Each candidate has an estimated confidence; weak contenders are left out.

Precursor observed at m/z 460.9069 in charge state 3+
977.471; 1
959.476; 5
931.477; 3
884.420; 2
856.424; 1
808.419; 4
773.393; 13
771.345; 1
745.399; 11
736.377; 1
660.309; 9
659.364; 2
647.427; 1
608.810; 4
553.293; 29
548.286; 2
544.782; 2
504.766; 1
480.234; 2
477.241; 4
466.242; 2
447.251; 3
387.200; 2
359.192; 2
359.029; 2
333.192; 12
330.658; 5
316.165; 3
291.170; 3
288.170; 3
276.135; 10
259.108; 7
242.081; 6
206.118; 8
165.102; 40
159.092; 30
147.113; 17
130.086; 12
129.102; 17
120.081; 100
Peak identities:
147.113 → y1 +K
333.192 → y2 +W
447.251 → y6^2
504.766 → y7^2 +D
553.293 → y8^2 +P
276.135 → b2 +FQ
129.102 → y1-18
130.086 → y1-17
316.165 → y2-17
544.782 → y8-17^2
259.108 → b2-17
660.309 → internal-PDRYQ
773.393 → internal-PDRYQI
120.081 → immonium F
159.092 → immonium W
Best hit: FQPDRYQIWK
How sure: 99%
Alternative assignments: -
Modifications: none | Chemical formula: C66H93N17O16 | Error: +0.2 ppm | Bonds covered: 5 of 9 | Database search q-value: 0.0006 | Species: Mus musculus | Neutral mass: 1379.699 Da

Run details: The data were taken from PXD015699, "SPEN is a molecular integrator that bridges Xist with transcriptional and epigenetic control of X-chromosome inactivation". Biological source: Mus musculus. Sample details: material: nuclear extract; extract: GFP-trap immunoprecipitate. Protein digestion was performed with trypsin. Setup: Q Exactive HF-X, HCD.